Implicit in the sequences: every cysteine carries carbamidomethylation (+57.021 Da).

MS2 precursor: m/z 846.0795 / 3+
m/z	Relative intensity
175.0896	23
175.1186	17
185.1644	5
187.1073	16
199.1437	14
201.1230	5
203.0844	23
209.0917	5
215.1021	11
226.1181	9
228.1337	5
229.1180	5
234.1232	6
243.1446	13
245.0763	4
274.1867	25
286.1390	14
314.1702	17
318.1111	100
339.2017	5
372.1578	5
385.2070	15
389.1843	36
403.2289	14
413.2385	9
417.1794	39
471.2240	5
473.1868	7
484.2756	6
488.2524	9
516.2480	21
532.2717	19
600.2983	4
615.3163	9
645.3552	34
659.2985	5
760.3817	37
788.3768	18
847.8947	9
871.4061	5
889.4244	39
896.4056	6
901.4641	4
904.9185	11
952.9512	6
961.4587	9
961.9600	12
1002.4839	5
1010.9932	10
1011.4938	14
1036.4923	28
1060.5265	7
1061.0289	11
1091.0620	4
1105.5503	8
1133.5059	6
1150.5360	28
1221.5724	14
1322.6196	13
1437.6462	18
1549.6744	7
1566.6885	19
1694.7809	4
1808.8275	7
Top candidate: MADVVVINKEDTANFEDIEEVR
P(correct): 99%
PTMs: none | Calculated monoisotopic mass: 2535.2163 Da | Intensity explained: 90% | Bond coverage: 20 of 21 | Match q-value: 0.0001 | Protein match: CobW/HypB/UreG nucleotide-binding domain-containing protein (COPRO5265_1089, B5Y9F3) | Position in protein: 261-282 | Protein's organism: Coprothermobacter proteolyticus | Measured neutral mass: 2535.217 Da
Annotation:
  175.1186 y_1
  274.1867 y_2
  403.2289 y_3
  532.2717 y_4
  645.3552 y_5
  760.3817 y_6
  889.4244 y_7
  1036.4923 y_8
  1150.5360 y_9
  1221.5724 y_10
  1322.6196 y_11
  1437.6462 y_12
  1566.6885 y_13
  1694.7809 y_14
  847.8947 y_14²⁺
  1808.8275 y_15
  904.9185 y_15²⁺
  961.4587 y_16²⁺
  1010.9932 y_17²⁺
  1060.5265 y_18²⁺
  203.0844 b_2
  318.1111 b_3
  417.1794 b_4
  516.2480 b_5
  615.3163 b_6
  871.4061 y_7-H2O
  1133.5059 y_9-NH3
  1549.6744 y_13-NH3
  896.4056 y_15-NH3²⁺
  952.9512 y_16-NH3²⁺
  1002.4839 y_17-NH3²⁺
  175.0896 a_2
  389.1843 a_4
  488.2524 a_5
  187.1073 int. DV-CO
  199.1437 int. VV
  201.1230 int. DI-CO
  215.1021 int. DV
  228.1337 int. IN
  229.1180 int. DI
  243.1446 int. NK
  245.0763 int. ED
  286.1390 int. ADV
  314.1702 int. DVV
  385.2070 int. ADVV
  413.2385 int. DVVV
  961.9600 y_16²⁺ 13C
  1011.4938 y_17²⁺ 13C
  1061.0289 y_18²⁺ 13C

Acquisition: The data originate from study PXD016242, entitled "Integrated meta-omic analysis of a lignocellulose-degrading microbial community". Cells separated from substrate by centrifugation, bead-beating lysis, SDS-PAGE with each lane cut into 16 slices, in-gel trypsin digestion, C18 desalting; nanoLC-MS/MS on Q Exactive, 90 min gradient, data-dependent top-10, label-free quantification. Recorded for this sample: organism: SEM1b microbial consortium (Ruminiclostridium thermocellum, Coprothermobacter proteolyticus, Methanothermobacter thermautotrophicus and others); material: cells from culture; medium: spruce cellulose medium; time: 18 h. Proteolysis was carried out with trypsin. The fragmentation method was HCD, and the measurements were made on Q Exactive.